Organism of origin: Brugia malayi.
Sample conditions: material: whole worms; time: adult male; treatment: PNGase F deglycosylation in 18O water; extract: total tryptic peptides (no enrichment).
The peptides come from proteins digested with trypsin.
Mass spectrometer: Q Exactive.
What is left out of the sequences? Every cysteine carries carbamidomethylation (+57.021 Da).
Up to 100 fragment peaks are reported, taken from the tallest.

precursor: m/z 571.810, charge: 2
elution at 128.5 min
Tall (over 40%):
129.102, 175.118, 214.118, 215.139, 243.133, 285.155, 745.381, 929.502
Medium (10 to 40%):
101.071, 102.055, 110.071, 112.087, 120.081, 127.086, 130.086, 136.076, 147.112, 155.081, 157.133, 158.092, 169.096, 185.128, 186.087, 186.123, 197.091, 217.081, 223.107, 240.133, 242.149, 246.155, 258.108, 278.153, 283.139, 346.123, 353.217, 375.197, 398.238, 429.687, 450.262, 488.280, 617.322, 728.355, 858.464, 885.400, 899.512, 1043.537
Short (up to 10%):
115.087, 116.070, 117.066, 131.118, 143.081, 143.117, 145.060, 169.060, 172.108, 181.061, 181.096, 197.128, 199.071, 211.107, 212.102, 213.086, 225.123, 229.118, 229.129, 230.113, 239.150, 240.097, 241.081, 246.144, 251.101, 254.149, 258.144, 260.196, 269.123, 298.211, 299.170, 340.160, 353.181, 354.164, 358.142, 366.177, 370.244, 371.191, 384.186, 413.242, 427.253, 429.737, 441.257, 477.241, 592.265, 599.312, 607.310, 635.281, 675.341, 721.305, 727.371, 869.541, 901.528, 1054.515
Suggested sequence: VNAIQELEAR
Assignment confidence: 99%
Other candidates: -
PTMs: none | Formula: C48H83N15O17 | Theoretical neutral mass: 1141.6091 Da | Observed mass: 1141.605 Da | Order taken from the database: none
Explained peaks:
* 175.118 = y1
* 246.155 = y2
* 375.197 = y3
* 488.280 = y4
* 617.322 = y5
* 745.381 = y6
* 858.464 = y7
* 429.737 = y7(2+)
* 929.502 = y8
* 1043.537 = y9
* 214.118 = b2
* 285.155 = b3
* 398.238 = b4
* 158.092 = y1-17
* 229.129 = y2-17
* 599.312 = y5-18
* 727.371 = y6-18
* 728.355 = y6-17
* 197.091 = b2-17
* 186.123 = a2
* 370.244 = a4
* 299.170 = internal-NAI
* 353.181 = internal-IQE-18
* 371.191 = internal-IQE
* 101.071 = imm(Q)
* 102.055 = imm(E)
* 112.087 = imm(R-17)